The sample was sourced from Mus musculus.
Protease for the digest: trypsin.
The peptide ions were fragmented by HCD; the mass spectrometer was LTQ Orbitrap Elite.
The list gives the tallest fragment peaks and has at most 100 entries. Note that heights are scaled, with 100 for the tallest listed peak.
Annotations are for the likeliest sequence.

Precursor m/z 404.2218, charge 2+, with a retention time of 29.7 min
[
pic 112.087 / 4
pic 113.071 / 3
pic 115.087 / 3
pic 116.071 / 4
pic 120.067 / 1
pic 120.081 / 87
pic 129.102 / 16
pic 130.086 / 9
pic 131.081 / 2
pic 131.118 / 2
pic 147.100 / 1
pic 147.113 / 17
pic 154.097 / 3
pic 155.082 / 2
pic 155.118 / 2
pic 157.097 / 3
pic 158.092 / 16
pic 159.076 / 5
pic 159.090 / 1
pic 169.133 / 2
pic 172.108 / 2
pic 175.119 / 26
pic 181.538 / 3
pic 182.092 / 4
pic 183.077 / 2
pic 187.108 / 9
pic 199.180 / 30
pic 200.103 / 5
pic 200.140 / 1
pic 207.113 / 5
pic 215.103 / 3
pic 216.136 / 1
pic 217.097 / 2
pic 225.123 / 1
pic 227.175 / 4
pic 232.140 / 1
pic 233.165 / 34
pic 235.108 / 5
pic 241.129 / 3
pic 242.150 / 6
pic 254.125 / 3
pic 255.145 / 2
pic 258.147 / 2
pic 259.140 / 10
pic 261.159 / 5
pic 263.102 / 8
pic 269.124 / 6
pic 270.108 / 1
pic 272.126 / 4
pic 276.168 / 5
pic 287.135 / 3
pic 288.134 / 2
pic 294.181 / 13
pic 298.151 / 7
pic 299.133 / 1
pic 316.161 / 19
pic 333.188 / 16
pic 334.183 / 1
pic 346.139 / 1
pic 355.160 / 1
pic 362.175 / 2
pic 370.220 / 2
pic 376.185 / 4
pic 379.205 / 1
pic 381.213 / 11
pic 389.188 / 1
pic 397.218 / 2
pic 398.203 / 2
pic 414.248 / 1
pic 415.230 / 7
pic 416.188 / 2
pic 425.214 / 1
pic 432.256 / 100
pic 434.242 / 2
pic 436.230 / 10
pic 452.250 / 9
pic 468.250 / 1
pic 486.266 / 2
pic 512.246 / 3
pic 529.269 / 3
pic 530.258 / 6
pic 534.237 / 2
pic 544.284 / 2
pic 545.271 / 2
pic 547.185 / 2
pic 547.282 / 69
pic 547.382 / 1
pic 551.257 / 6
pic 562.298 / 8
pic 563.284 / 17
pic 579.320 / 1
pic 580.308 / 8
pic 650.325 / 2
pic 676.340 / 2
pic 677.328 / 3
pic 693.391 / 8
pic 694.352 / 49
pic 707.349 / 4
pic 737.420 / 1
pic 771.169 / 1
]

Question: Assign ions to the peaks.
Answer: 175.119 = y1 +R; 276.168 = y2 +T; 333.188 = y3 +G; 432.256 = y4 +V; 547.282 = y5 +D; 694.352 = y6 +F; 261.159 = b2 +IF; 376.185 = b3 +D; 158.092 = y1-NH3; 259.140 = y2-NH3; 316.161 = y3-NH3; 414.248 = y4-H2O; 415.230 = y4-NH3; 529.269 = y5-H2O; 530.258 = y5-NH3; 676.340 = y6-H2O; 677.328 = y6-NH3; 233.165 = a2; 129.102 = internal VG-CO; 131.081 = internal GT-CO; 157.097 = internal VG; 159.076 = internal GT; 187.108 = internal DV-CO; 215.103 = internal DV; 235.108 = internal FD-CO; 258.147 = internal VGT; 263.102 = internal FD; 272.126 = internal DVG; 112.087 = imm(R-NH3); 120.081 = imm(F)

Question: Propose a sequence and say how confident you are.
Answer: IFDVGTR
How sure: 99%

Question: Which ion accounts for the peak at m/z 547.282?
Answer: m/z 547.282, ion y5, the last 5 residues (DVGTR), charge 1+.

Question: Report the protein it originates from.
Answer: Cyclin-K (Ccnk, O88874), residues 57 to 63 (other genes whose proteins hold it: 1).